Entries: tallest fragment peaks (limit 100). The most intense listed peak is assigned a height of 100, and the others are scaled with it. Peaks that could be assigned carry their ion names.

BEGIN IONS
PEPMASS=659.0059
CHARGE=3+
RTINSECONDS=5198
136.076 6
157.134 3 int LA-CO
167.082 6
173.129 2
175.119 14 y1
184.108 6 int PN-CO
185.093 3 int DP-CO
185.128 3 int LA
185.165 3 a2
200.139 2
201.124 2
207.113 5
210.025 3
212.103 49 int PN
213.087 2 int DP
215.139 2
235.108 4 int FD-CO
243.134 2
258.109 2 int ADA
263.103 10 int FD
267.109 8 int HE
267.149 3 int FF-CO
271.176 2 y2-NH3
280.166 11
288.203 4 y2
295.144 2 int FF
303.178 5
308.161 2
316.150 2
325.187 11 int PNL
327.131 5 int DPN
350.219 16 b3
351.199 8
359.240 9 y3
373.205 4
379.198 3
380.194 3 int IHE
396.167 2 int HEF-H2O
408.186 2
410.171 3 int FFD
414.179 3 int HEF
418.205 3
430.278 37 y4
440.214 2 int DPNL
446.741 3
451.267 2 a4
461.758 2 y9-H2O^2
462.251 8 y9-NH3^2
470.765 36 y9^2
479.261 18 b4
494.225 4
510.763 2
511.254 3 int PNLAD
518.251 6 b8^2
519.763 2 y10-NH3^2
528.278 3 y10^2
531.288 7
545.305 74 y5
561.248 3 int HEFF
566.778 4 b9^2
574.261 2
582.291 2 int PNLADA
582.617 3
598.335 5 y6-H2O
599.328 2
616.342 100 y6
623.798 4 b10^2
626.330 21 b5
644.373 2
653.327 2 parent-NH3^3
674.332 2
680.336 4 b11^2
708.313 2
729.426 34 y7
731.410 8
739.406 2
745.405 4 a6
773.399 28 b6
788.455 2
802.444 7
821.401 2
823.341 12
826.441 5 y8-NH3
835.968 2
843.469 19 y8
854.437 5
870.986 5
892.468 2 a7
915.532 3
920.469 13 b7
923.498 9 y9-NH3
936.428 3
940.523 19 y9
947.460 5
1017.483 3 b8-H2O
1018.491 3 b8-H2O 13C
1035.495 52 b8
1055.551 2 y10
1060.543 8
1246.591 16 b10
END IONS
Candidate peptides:
- VIHEFFFDPNLADAAIR (confident, 99%)
Mods: none
Calculated mass: 1973.9999 Da
Share of listed intensity explained: 81%
Cleavages seen: 14 of 16
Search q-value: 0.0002
Species: Pristionchus pacificus
Measured neutral mass: 1973.996 Da

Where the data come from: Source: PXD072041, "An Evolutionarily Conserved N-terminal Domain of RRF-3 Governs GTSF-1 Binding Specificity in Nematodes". Organisms in this study: Caenorhabditis briggsae and Pristionchus pacificus. Experimental condition: material: whole animals (gravid adults); genotype: wild type; treatment: IgG control (rabbit IgG); time: adult; extract: immunoprecipitation. Protein cleavage by trypsin. Fragment spectra were generated by HCD and measured on Q Exactive Plus.